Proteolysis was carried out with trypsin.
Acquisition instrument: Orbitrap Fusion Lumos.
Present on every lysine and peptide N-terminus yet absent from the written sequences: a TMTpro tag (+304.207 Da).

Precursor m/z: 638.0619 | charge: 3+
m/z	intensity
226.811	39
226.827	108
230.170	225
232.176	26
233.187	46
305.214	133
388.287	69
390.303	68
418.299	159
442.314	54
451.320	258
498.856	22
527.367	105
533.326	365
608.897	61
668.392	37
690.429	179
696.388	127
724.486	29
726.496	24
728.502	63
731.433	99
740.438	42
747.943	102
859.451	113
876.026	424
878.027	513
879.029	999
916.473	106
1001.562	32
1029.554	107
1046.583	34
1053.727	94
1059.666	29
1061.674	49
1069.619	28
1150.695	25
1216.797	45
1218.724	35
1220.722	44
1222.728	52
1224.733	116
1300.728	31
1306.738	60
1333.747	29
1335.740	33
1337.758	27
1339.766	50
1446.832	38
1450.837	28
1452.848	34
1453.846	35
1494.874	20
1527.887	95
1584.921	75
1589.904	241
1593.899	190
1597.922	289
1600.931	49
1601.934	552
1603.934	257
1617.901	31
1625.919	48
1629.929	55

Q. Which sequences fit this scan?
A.
  LDYYGLKK | confident, 99%

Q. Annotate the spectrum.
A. 451.320 y(1) +K; 442.314 y(2)^2+ +K; 498.856 y(3)^2+ +L; 1053.727 y(4) +G; 527.367 y(4)^2+; 1216.797 y(5) +Y; 608.897 y(5)^2+; 690.429 y(6)^2+ +Y; 1494.874 y(7) +D; 747.943 y(7)^2+; 418.299 b(1) +L; 533.326 b(2) +D; 696.388 b(3) +Y; 859.451 b(4) +Y; 916.473 b(5) +G; 1029.554 b(6) +L; 731.433 b(7)^2+ +K; 390.303 a(1); 668.392 a(3); 1001.562 a(6); 305.214 whole tag